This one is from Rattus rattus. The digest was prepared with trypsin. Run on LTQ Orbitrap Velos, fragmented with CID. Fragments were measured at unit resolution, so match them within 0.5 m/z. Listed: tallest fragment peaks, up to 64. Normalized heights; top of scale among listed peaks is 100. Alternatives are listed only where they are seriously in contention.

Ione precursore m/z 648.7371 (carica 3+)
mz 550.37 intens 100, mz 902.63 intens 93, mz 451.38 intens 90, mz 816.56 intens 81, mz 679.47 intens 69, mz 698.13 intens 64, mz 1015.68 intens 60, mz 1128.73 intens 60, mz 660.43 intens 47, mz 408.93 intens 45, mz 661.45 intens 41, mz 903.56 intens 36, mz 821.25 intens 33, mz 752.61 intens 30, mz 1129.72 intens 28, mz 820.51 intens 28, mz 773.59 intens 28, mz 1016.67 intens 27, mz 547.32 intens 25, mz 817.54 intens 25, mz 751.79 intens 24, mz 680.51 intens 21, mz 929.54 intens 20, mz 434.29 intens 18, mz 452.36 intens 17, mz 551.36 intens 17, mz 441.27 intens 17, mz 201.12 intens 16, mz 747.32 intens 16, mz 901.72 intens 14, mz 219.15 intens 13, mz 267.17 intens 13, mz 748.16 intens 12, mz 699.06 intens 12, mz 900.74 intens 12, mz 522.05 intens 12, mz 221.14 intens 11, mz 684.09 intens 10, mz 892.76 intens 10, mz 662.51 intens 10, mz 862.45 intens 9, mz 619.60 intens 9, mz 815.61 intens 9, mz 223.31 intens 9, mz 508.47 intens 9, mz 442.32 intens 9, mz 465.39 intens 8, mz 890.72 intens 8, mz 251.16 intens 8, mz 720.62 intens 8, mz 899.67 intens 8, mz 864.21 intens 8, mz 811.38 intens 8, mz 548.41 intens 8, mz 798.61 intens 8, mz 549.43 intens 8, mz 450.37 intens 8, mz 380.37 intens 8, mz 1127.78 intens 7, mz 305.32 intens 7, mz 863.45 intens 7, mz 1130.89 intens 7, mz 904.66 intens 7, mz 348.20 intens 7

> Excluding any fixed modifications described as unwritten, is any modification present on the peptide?
Yes, as follows: an iTRAQ 8-plex tag on the N-terminus and an iTRAQ 8-plex tag on K11.

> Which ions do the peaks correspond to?
348.20 -> y6+++, 408.93 -> y4++, 434.29 -> b1, 451.38 -> y1, 452.36 -> y1 13C, 465.39 -> y5++, 508.47 -> b6++, 522.05 -> y6++, 547.32 -> b2, 548.41 -> b2 13C, 550.37 -> y2, 551.36 -> y2 13C, 660.43 -> b3, 679.47 -> y3, 680.51 -> y3 13C, 698.13 -> b9++, 773.59 -> b4, 798.61 -> y4-H2O, 816.56 -> y4, 817.54 -> y4 13C, 902.63 -> b5, 903.56 -> b5 13C, 929.54 -> y5, 1015.68 -> b6, 1016.67 -> b6 13C, 1128.73 -> b7, 1129.72 -> b7 13C

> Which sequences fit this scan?
(itraq8)-ELLLEILHEVK(itraq8) (confidence 0.99)

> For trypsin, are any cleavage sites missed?
No, none.

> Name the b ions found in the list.
b1, b2, b3, b4, b5, b6, b7 and b9.

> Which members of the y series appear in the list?
y1, y2, y3, y4, y5 and y6.

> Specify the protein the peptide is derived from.
ERO1-like protein alpha (Ero1a, Q8R4A1, Rattus norvegicus), residues 338 to 348.